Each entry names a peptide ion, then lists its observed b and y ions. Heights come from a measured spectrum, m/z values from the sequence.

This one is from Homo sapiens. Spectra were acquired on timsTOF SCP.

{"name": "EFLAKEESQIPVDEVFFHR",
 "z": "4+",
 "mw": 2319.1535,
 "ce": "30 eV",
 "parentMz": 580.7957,
 "peak_list": [[303.6610,75,"y_4++"],[312.1779,34,"y_2"],[459.2463,49,"y_3"],[524.7642,100,"y_8++"],[573.2905,99,"y_9++"],[589.3344,39,"b_5"],[606.3147,43,"y_4"],[705.3831,35,"y_5"],[718.3770,19,"b_6"],[834.4257,35,"y_6"],[847.4196,20,"b_7"],[949.4526,34,"y_7"],[1048.5210,33,"y_8"],[1145.5739,51,"y_9"]]}

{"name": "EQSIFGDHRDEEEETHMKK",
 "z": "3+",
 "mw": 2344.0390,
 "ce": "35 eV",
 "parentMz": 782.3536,
 "peak_list": [[258.1085,38,"b_2"],[458.2245,70,"b_4"],[593.2678,56,"b_10++"],[662.3144,96,"b_6"],[773.3975,43,"y_6"],[777.3414,51,"b_7"],[784.8597,76,"y_12++"],[842.3732,39,"y_13++"],[870.8839,78,"y_14++"],[944.4182,100,"y_15++"],[1044.4762,76,"y_17++"]]}

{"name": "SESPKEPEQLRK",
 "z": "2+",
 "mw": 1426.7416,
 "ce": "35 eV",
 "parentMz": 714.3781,
 "peak_list": [[303.2139,28,"y_2"],[416.2980,4,"y_3"],[544.3566,42,"y_4"],[658.3043,63,"b_6"],[673.3992,29,"y_5"],[770.4519,100,"y_6"],[884.3996,33,"b_8"],[899.4945,33,"y_7"],[1124.6422,22,"y_9"],[1211.6743,11,"y_10"]]}

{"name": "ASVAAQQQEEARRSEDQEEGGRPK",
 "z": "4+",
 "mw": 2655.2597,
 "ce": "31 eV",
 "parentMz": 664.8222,
 "peak_list": [[329.1819,32,"b_4"],[400.2191,27,"b_5"],[514.3096,100,"y_5"],[772.3822,46,"y_13++"],[784.3948,13,"b_8"],[900.4534,53,"y_8"],[913.4374,24,"b_9"],[1015.4803,56,"y_9"],[1071.9860,5,"b_19++"]]}

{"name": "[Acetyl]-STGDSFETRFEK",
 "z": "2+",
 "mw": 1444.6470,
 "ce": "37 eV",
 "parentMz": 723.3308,
 "peak_list": [[288.1190,100,"b_3"],[403.1460,42,"b_4"],[490.1780,51,"b_5"],[579.3250,47,"y_4"],[637.2464,16,"b_6"],[680.3726,62,"y_5"],[809.4152,59,"y_6"],[956.4836,43,"y_7"],[1023.4378,52,"b_9"],[1043.5156,64,"y_8"],[1158.5426,51,"y_9"],[1215.5641,21,"y_10"]]}

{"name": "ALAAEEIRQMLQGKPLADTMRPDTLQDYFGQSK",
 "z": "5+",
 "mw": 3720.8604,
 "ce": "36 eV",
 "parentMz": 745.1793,
 "peak_list": [[234.1448,39,"y_2"],[256.1656,37,"b_3"],[283.6503,47,"y_5++"],[362.2034,48,"y_3"],[365.1819,61,"y_6++"],[419.2249,61,"y_4"],[422.6954,61,"y_7++"],[566.2933,67,"y_5"],[585.2878,32,"b_6"],[729.3566,22,"y_6"],[770.4193,24,"b_14++"],[818.9456,32,"b_15++"],[844.3835,100,"y_7"],[854.4730,23,"b_8"],[972.4421,43,"y_8"],[982.5316,35,"b_9"],[1092.0255,36,"y_19++"],[1226.6561,22,"b_11"]]}

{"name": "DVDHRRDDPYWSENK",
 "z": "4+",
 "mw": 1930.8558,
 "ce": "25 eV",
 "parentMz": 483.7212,
 "peak_list": [[261.1557,39,"y_2"],[390.1983,47,"y_3"],[447.7125,79,"b_7++"],[477.2303,73,"y_4"],[505.2259,63,"b_8++"],[553.7523,100,"b_9++"],[635.2840,66,"b_10++"],[655.2940,50,"y_10++"],[663.3097,77,"y_5"],[728.3237,52,"b_11++"],[826.3730,22,"y_6"],[893.3824,22,"b_14++"]]}

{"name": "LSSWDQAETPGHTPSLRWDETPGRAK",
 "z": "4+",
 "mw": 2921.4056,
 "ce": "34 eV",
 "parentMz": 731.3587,
 "peak_list": [[474.2347,66,"b_4"],[589.2617,26,"b_5"],[629.3729,100,"y_6"],[705.8179,61,"b_13++"],[756.8995,66,"y_13++"],[758.4155,37,"y_7"],[807.4233,85,"y_14++"],[875.9528,88,"y_15++"],[917.4000,19,"b_8"],[932.4528,40,"b_17++"],[952.9899,71,"y_17++"],[1003.5137,75,"y_18++"],[1025.4926,71,"b_18++"]]}

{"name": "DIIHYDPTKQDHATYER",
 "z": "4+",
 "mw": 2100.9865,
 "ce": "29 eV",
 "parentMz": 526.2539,
 "peak_list": [[229.1183,40,"b_2"],[284.6399,6,"y_4++"],[304.1616,32,"y_2"],[379.1794,100,"b_6++"],[388.6879,59,"y_6++"],[467.2249,52,"y_3"],[478.2296,75,"b_8++"],[479.2613,59,"b_4"],[510.2307,82,"y_8++"],[568.2726,66,"y_4"],[574.2782,86,"y_9++"],[624.8020,74,"y_10++"],[639.3097,32,"y_5"],[642.3246,76,"b_5"],[663.8199,64,"b_11++"],[673.3284,99,"y_11++"],[730.8419,78,"y_12++"],[732.3493,37,"b_12++"],[757.3515,78,"b_6"],[767.8679,59,"b_13++"],[776.3686,52,"y_6"],[812.3735,69,"y_13++"],[818.3917,21,"b_14++"],[854.4043,47,"b_7"],[880.9030,57,"y_14++"],[891.3955,66,"y_7"],[1019.4541,28,"y_8"],[1326.6324,6,"b_11"],[1345.6495,13,"y_11"]]}

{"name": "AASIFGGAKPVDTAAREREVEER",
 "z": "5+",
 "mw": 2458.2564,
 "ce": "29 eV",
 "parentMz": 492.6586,
 "peak_list": [[304.1616,62,"y_2"],[433.2041,50,"y_3"],[450.7505,27,"b_10++"],[532.2725,45,"y_4"],[547.2875,41,"b_6"],[643.8406,4,"b_14++"],[661.3151,24,"y_5"],[673.3445,100,"y_11++"],[675.3461,34,"b_8"],[730.8580,31,"y_12++"],[817.4163,16,"y_6"],[821.9310,34,"b_17++"],[828.9186,55,"y_14++"],[956.9954,52,"y_17++"],[985.5062,42,"y_18++"]]}

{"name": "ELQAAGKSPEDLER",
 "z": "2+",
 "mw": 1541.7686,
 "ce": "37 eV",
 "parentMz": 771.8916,
 "peak_list": [[371.1925,9,"b_3"],[417.2456,58,"y_3"],[442.2296,53,"b_4"],[513.2667,60,"b_5"],[532.2725,86,"y_4"],[758.3679,94,"y_6"],[785.4152,73,"b_8"],[845.4000,95,"y_7"],[1030.5164,82,"y_9"],[1101.5535,100,"y_10"],[1172.5906,64,"y_11"]]}

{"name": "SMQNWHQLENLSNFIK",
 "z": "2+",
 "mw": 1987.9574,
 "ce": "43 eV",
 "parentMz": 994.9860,
 "peak_list": [[461.1813,15,"b_4"],[647.2606,43,"b_5"],[721.4243,100,"y_6"],[784.3195,43,"b_6"],[835.4672,37,"y_7"],[1025.4622,36,"b_8"],[1154.5048,35,"b_9"],[1342.7114,29,"y_11"],[1528.7906,6,"y_12"]]}